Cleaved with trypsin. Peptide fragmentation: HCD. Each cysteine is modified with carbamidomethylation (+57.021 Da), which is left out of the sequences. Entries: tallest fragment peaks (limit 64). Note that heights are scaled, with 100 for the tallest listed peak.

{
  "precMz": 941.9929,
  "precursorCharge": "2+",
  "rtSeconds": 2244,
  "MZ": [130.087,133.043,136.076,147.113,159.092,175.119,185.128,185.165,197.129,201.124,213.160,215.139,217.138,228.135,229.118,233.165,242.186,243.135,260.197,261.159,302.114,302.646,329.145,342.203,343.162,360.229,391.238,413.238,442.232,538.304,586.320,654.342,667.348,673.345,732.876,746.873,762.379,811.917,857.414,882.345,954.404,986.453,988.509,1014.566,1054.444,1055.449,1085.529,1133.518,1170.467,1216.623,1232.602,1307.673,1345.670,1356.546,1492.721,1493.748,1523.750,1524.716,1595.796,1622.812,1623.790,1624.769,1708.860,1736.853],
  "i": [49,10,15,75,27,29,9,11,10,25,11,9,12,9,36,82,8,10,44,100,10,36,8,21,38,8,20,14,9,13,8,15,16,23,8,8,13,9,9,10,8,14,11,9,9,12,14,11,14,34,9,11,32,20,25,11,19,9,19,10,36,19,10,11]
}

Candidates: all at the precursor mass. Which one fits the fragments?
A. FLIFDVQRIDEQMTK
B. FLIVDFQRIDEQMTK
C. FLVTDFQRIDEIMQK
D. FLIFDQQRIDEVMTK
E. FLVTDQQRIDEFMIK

The peptide is FLVTDQQRIDEFMIK (E).

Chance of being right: 0.99
Peak identities: y(1) = 147.113; y(2) = 260.197; y(3) = 391.238; y(4) = 538.304; y(5) = 667.348; y(10) = 1307.673; y(10)(2+) = 654.342; y(12) = 1523.750; y(12)(2+) = 762.379; y(13) = 1622.812; y(13)(2+) = 811.917; b(2) = 261.159; b(3) = 360.229; b(8) = 988.509; b(10) = 1216.623; b(11) = 1345.670; b(11)(2+) = 673.345; b(12) = 1492.721; b(12)(2+) = 746.873; b(13) = 1623.790; b(14) = 1736.853; y(1)-NH3 = 130.087; y(2)-H2O = 242.186; a(2) = 233.165; a(13) = 1595.796; a(14) = 1708.860; LV-CO internal = 185.165; VT internal = 201.124; LV internal = 213.160; ID internal = 229.118